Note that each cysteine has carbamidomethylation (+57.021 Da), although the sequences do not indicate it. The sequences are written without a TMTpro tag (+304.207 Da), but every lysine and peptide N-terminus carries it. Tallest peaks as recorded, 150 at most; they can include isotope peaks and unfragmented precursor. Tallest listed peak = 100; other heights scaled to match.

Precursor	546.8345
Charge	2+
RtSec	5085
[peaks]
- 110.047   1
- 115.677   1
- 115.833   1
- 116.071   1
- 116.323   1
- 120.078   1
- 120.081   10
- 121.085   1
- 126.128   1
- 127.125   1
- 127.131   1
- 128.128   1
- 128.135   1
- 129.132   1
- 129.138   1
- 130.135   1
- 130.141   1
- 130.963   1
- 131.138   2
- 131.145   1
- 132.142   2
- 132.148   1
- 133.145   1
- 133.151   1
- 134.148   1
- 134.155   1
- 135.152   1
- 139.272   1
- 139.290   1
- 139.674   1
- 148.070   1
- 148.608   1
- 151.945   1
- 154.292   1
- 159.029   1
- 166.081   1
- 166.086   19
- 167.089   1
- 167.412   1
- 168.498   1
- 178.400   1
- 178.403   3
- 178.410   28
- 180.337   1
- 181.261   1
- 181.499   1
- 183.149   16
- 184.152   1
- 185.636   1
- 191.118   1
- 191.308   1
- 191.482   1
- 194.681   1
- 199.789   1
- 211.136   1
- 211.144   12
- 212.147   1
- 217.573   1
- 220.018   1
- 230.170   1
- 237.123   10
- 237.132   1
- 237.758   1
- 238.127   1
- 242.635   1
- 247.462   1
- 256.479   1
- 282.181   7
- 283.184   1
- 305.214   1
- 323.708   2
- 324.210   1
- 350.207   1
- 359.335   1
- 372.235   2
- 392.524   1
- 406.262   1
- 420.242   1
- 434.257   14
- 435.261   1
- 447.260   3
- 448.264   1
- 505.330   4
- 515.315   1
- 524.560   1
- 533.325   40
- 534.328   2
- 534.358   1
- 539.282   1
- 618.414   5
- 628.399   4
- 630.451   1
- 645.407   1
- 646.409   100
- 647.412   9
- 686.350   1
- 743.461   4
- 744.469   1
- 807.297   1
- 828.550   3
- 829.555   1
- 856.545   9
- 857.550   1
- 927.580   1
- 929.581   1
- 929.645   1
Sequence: EVLPLAF
Posterior probability: 99%
Lower-ranked matches: none in contention
Molecular formula: C47[13C]7H86N8[15N]2O13 | Calculated mass: 1091.6551 Da | Backbone bonds with an ion: 6 of 6 | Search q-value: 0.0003 | Observed mass: 1091.654 Da | Peptide ends: one end was not made by the enzyme
Assigned peaks:
ion	m/z
imm(F)	120.081
imm(F) 13C	121.085
reporter ion	126.128
reporter ion	127.125
reporter ion	127.131
reporter ion	128.128
reporter ion	128.135
reporter ion	129.132
reporter ion	129.138
reporter ion	130.135
reporter ion	130.141
reporter ion	131.138
reporter ion	131.145
reporter ion	132.142
reporter ion	132.148
reporter ion	133.145
reporter ion	133.151
reporter ion	134.148
reporter ion	134.155
reporter ion	135.152
y1	166.086
y1 13C	167.089
internal-LP-28	183.149
internal-LP-28 13C	184.152
internal-LP	211.144
internal-LP 13C	212.147
y2	237.123
y2 13C	238.127
internal-PLA	282.181
internal-PLA 13C	283.184
intact tag	305.214
y3	350.207
a1	406.262
b1	434.257
b1 13C	435.261
y4	447.260
y4 13C	448.264
a2	505.330
b2-18	515.315
b2	533.325
b2 13C	534.328
a3	618.414
b3-18	628.399
b3	646.409
b3 13C	647.412
b4	743.461
b4 13C	744.469
a5	828.550
a5 13C	829.555
b5	856.545
b5 13C	857.550
b6	927.580

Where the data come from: The sample was sourced from Homo sapiens. Sample details: strain: HCT116; material: cell lysate; extract: soluble fraction after 48-58 °C heat gradient; multiplexed treatments: water control, O-acetyl-ADP-ribose, ADP-ribose, nicotinamide, NAD, AMP (1 mM each). Digestion: trypsin. Recorded with HCD fragmentation (instrument: Orbitrap Fusion Lumos).